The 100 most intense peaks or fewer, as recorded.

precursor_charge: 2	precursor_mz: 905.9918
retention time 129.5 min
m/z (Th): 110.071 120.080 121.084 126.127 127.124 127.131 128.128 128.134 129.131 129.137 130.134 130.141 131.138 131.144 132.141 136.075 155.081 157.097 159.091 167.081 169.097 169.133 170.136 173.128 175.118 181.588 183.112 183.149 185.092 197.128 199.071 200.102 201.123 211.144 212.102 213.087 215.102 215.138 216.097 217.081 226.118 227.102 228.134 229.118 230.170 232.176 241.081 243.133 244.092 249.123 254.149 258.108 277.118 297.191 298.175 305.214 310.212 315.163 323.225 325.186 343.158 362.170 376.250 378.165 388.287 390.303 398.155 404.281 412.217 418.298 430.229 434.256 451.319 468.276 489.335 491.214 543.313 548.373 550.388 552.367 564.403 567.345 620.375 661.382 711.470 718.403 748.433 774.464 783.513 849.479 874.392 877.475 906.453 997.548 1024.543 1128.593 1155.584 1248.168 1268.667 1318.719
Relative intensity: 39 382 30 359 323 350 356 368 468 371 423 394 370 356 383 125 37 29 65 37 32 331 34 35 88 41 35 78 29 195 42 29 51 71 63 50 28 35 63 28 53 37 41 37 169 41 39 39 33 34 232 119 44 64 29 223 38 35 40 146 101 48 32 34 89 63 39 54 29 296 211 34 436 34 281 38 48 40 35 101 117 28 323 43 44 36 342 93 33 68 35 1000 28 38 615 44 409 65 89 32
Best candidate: (tmtpro)-LAMQEFMILPVGAS, 99%
Chemical formula: C76[13C]7H136N16[15N]2O22S2
Monoisotopic mass: 1809.9694 Da
Mass error: -0.2 ppm
Intensity explained: 76%
Bonds covered: 9 of 13
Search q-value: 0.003
Termini: one end was not made by the enzyme
Order not fixed by the main ion series: P10-S14
Annotation:
immonium F	120.08
immonium F+i	121.08
reporter ion	126.13
reporter ion	127.12
reporter ion	127.13
reporter ion	128.13
reporter ion	128.13
reporter ion	129.13
reporter ion	129.14
reporter ion	130.13
reporter ion	130.14
reporter ion	131.14
reporter ion	131.14
reporter ion	132.14
int(VG)	157.10
int(PV-28)	169.13
int(PV-28)+i	170.14
int(LP-28)	183.15
int(PV)	197.13
int(LP)	211.14
y3-18	216.10
int(VGA)	228.13
int(EF-28)	249.12
int(PVG)	254.15
int(QE)	258.11
int(EF)	277.12
intact tag	305.21
int(LPV)	310.21
y4-18	315.16
int(PVGA)	325.19
a1	390.30
y5-18	412.22
b1	418.30
y5	430.23
b2	489.34
y6	543.31
b3	620.38
b4	748.43
a5	849.48
b5	877.48
b6	1024.54
b7	1155.58
b8	1268.67

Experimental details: In terms of species, the sample is from Mus musculus. Conditions of this sample: material: chondrocytes; extract: total protein (unenriched); fraction: 04. Enzyme: trypsin. The experiment used Orbitrap Fusion Lumos as its mass spectrometer.